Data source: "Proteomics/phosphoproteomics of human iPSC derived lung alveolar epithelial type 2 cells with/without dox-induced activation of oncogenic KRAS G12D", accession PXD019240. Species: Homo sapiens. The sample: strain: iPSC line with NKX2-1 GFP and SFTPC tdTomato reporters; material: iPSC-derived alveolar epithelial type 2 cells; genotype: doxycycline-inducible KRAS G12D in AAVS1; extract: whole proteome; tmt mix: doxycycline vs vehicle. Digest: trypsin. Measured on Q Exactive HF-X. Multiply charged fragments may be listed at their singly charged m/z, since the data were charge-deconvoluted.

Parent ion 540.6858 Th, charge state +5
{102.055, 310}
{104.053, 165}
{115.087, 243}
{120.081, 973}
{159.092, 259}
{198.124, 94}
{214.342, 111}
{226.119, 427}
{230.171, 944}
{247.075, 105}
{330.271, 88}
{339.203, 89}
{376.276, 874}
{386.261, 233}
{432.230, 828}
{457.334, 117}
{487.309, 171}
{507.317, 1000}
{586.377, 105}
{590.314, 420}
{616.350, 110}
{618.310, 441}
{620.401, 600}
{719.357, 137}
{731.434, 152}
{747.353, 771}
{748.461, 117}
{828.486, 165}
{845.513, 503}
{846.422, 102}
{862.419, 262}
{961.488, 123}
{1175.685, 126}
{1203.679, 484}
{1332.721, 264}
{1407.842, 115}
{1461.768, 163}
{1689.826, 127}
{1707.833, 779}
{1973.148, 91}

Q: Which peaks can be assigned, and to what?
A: [(376.28, "y1 +K(tmt)"), (507.32, "y2 +M"), (620.40, "y3 +L"), (748.46, "y4 +Q"), (845.51, "y5 +P"), (432.23, "b2 +(tmt)-SD"), (618.31, "b3 +W"), (747.35, "b4 +E"), (846.42, "b5 +V"), (1203.68, "b6 +K(tmt)"), (1332.72, "b7 +E"), (1461.77, "b8 +E"), (1707.83, "b10 +MD"), (731.43, "y4-NH3"), (828.49, "y5-NH3"), (1689.83, "b10-H2O"), (590.31, "a3"), (719.36, "a4"), (1175.69, "a6"), (198.12, "int(PQ-CO)"), (226.12, "int(PQ)"), (247.08, "int(MD)"), (339.20, "int(PQL)"), (457.33, "int(VK(tmt))"), (487.31, "int(K(tmt)E)"), (586.38, "int(EVK(tmt))"), (616.35, "int(K(tmt)EE)"), (102.06, "immonium E"), (104.05, "immonium M"), (120.08, "immonium F"), (159.09, "immonium W"), (230.17, "cleaved tag")]

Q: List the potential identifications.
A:
* (tmt)-SDWEVK(tmt)EEMDFPQLMK(tmt) 99%

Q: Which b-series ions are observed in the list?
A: b2, b3, b4, b5, b6, b7, b8 and b10.

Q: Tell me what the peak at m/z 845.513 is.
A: At m/z 845.513 the ion is y5, which denotes the last 5 residues (PQLMK), charge 1+.